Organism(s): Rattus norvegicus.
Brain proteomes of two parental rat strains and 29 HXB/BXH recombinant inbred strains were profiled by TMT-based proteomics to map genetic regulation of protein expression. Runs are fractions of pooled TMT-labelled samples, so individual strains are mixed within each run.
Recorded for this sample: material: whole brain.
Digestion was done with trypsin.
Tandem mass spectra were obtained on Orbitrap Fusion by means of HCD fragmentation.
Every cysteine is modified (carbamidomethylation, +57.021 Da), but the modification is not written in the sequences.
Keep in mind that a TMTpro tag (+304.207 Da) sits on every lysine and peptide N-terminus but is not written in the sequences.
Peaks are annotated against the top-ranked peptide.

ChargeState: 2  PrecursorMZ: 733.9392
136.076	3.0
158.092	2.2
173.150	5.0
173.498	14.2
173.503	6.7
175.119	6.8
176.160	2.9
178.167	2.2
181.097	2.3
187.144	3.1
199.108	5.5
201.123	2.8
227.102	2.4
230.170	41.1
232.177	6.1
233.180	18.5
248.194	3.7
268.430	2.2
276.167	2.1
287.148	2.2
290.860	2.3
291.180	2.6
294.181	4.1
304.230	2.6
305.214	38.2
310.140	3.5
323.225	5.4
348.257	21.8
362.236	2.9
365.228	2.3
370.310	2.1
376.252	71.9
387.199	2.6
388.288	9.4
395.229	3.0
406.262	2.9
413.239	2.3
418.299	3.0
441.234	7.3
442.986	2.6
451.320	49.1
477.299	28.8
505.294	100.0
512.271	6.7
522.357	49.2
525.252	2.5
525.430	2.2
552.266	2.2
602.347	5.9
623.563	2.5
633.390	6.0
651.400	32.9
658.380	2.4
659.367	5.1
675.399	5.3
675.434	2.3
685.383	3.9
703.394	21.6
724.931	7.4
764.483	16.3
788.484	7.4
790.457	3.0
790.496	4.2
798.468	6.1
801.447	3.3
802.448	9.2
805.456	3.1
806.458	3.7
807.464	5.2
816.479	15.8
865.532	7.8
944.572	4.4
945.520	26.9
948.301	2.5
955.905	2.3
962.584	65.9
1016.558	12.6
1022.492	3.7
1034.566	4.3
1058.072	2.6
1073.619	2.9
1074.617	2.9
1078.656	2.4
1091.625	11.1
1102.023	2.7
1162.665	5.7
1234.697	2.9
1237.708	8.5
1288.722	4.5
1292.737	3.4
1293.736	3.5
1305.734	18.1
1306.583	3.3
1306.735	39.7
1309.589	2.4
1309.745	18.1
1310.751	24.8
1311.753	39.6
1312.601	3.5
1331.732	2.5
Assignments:
m/z 451.320: y_1
m/z 522.357: y_2
m/z 651.400: y_3
m/z 764.483: y_4
m/z 865.532: y_5
m/z 962.584: y_6
m/z 1091.625: y_7
m/z 376.252: b_1
m/z 505.294: b_2
m/z 602.347: b_3
m/z 703.394: b_4
m/z 816.479: b_5
m/z 945.520: b_6
m/z 1016.558: b_7
m/z 633.390: y_3-H2O
m/z 944.572: y_6-H2O
m/z 1073.619: y_7-H2O
m/z 685.383: b_4-H2O
m/z 798.468: b_5-H2O
m/z 348.257: a_1
m/z 477.299: a_2
m/z 675.399: a_4
m/z 788.484: a_5
m/z 724.931: prec-H2O++
m/z 181.097: int(PT-H2O)
m/z 199.108: int(PT)
m/z 227.102: int(EP)
m/z 441.234: int(EPTL)
m/z 512.271: int(PTLEA)
m/z 305.214: intact tag
m/z 1074.617: y_7-H2O iso1
Assignment: AEPTLEAK, probability 0.99
Mods: only the fixed ones; Formula: C53[13C]14H113N11[15N]4O20; Theoretical neutral mass: 1465.8637 Da; Precursor error: +0.1 ppm; Matched intensity: 60%; Backbone bonds with an ion: 7 of 7; Precursor neutral mass: 1465.864 Da; Order not shown by the fragments: none